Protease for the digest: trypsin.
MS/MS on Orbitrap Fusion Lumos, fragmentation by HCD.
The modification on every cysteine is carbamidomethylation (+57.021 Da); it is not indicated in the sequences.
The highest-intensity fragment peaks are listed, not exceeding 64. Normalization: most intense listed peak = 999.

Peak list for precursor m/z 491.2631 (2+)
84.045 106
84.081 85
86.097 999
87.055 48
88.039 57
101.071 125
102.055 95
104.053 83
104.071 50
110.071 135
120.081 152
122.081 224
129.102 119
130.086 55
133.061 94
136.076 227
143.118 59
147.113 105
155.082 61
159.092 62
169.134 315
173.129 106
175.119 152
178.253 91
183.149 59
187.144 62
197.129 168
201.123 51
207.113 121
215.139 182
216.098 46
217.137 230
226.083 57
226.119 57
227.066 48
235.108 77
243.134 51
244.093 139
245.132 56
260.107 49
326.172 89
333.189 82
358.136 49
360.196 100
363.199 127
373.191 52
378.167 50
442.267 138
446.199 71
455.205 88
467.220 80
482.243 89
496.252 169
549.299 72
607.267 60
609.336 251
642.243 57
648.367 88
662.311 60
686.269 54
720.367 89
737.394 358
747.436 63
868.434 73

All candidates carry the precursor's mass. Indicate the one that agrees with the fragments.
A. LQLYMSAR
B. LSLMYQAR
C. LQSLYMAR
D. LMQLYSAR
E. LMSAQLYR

Choice D, LMQLYSAR. The number of matched b and y ions is 3 for A, 3 for B, 3 for C, 8 for D and 4 for E.

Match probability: 0.99
Peak annotations: 84.045 [imm. Q-NH3] | 86.097 [imm. L/I] | 101.071 [imm. Q] | 104.053 [imm. M] | 136.076 [imm. Y] | 175.119 [y1] | 217.137 [a2] | 245.132 [b2] | 333.189 [y3] | 360.196 [y6-H2O²⁺] | 373.191 [b3] | 496.252 [y4] | 609.336 [y5] | 720.367 [y6-NH3] | 737.394 [y6] | 868.434 [y7]